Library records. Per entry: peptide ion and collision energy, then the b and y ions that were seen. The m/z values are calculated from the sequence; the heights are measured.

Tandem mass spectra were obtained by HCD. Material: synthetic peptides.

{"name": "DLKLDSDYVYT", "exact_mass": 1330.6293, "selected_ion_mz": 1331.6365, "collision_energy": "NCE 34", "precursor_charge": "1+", "x": [1216.6096, 1212.5782, 1103.5255, 1049.5150, 950.4465, 787.3832, 672.3563, 585.3243, 470.2973, 357.2133, 283.1288, 229.1183], "height": [4, 11, 6, 33, 44, 59, 33, 79, 100, 68, 5, 20], "annotation": ["y10", "b10", "y9", "b9", "b8", "b7", "b6", "b5", "b4", "b3", "y2", "b2"]}

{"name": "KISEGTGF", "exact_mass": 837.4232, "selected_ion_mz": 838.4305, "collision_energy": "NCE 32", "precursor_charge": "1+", "x": [673.3515, 616.3301, 597.2515, 515.2824, 510.2195, 458.2609, 381.1768, 329.2183, 324.1554, 242.1863, 223.1077], "height": [46, 70, 86, 32, 41, 100, 38, 54, 62, 24, 65], "annotation": ["b7", "b6", "y6", "b5", "y5", "b4", "y4", "b3", "y3", "b2", "y2"]}

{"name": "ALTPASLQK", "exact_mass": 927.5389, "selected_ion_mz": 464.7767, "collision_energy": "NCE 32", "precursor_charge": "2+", "x": [744.4250, 643.3774, 546.3246, 475.2875, 388.2554, 372.7162, 322.1923, 286.1761, 275.1714, 185.1284, 147.1128], "height": [34, 100, 25, 18, 7, 15, 63, 17, 11, 67, 10], "annotation": ["y7", "y6", "y5", "y4", "y3", "y7^2", "y6^2", "b3", "y2", "b2", "y1"]}